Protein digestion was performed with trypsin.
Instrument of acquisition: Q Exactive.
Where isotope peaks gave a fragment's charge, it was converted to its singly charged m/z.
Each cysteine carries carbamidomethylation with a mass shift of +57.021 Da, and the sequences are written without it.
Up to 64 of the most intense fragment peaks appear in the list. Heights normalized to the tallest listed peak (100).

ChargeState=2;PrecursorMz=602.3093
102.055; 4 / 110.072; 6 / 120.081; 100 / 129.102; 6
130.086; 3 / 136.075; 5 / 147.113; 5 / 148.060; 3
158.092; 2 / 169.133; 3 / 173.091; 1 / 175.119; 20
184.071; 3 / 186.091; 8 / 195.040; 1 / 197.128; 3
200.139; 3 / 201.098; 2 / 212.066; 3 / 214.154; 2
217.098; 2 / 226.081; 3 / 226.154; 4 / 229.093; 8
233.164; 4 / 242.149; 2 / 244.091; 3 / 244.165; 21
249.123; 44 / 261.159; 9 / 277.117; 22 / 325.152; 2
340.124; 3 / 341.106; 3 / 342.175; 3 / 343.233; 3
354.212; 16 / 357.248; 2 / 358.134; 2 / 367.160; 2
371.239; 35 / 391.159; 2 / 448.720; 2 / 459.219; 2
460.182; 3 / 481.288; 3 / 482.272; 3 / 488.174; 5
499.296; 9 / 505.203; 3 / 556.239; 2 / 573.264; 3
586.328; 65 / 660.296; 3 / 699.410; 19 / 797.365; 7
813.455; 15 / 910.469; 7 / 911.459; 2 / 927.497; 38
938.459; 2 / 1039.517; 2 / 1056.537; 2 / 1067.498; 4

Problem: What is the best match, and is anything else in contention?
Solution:
1. FENNLSQPVR (0.99)

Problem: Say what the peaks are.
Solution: 102.055 E immonium, 120.081 F immonium, 158.092 y1-NH3, 169.133 internal-PV-CO, 175.119 y1, 197.128 internal-PV, 201.098 internal-NN-CO, 226.081 internal-EN-H2O, 229.093 internal-NN, 244.091 internal-EN, 249.123 a2, 277.117 b2, 340.124 internal-ENN-H2O, 342.175 internal-NNL, 354.212 y3-NH3, 358.134 internal-ENN, 371.239 y3, 391.159 b3, 481.288 y4-H2O, 482.272 y4-NH3, 488.174 b4-NH3, 499.296 y4, 505.203 b4, 586.328 y5, 699.410 y6, 813.455 y7, 910.469 y8-NH3, 927.497 y8, 1039.517 y9-NH3, 1056.537 y9

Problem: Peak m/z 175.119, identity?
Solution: Identity of m/z 175.119: y1 - the last residue (R), charge 1+.

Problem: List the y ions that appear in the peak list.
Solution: y1, y3, y4, y5, y6, y7, y8 and y9.

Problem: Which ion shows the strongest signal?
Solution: m/z 120.081, ion F immonium, the immonium ion of phenylalanine.